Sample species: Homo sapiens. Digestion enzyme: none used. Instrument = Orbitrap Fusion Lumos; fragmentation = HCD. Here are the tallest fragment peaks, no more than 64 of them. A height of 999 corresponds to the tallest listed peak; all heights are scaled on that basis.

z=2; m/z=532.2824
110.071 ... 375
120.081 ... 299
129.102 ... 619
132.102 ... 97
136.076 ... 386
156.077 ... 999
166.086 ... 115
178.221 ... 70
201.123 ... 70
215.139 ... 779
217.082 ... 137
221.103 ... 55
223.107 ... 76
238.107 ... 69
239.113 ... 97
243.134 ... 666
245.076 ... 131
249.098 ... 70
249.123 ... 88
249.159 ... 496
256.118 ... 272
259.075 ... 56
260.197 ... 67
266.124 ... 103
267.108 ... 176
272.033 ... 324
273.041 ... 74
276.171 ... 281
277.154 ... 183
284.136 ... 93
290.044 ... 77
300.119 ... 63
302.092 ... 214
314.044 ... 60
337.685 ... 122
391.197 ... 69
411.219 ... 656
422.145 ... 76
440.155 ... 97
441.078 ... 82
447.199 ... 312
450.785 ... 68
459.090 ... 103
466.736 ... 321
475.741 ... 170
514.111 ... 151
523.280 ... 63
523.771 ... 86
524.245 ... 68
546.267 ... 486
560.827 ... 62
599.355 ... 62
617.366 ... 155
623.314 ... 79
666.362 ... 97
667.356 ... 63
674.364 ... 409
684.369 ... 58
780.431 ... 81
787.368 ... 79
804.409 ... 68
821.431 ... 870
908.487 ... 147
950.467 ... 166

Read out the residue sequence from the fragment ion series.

The precursor appears at m/z 532.2824 with charge 2+; its neutral mass is 1062.550 Da.

y ladder (C-terminus first), start = water + proton (19.018):
y1 156.077: +137.059 = H
y2 284.136: +128.059 = Q
y3 447.199: +163.063 = Y
y4 546.267: +99.068 = V
y5 674.364: +128.097 = K
y6 821.431: +147.067 = F
y7 950.467: +129.036 = E
Delta (MH+ - last y): 113.09 = L/I

Stepping through the b ions from the N-terminus, beginning from a proton (1.007):
b2 243.134: +242.127 = a gap, perhaps E + L/I, or K + N
b? 617.366: +374.232 = unidentified residues
b? 780.431: +163.065 = Y
b? 908.487: +128.056 = Q
Difference between MH+ less water and the last b ion: 137.06 = H

The peptide that matches is LEFKVYQH, with a calculated mass of 1062.550 Da. Caveat: nothing in these steps tells L from I.

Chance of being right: 99%
Fragment matches: 156.077 (y1); 284.136 (y2); 447.199 (y3); 546.267 (y4); 674.364 (y5); 337.685 (y5^2); 821.431 (y6); 411.219 (y6^2); 950.467 (y7); 475.741 (y7^2); 243.134 (b2); 617.366 (b5); 780.431 (b6); 908.487 (b7); 266.124 (y2-H2O); 267.108 (y2-NH3); 804.409 (y6-NH3); 466.736 (y7-H2O^2); 599.355 (b5-H2O); 215.139 (a2); 523.280 (p-H2O^2); 523.771 (p-NH3^2); 276.171 (int. FK); 391.197 (int. VYQ); 110.071 (immonium H); 120.081 (immonium F); 136.076 (immonium Y)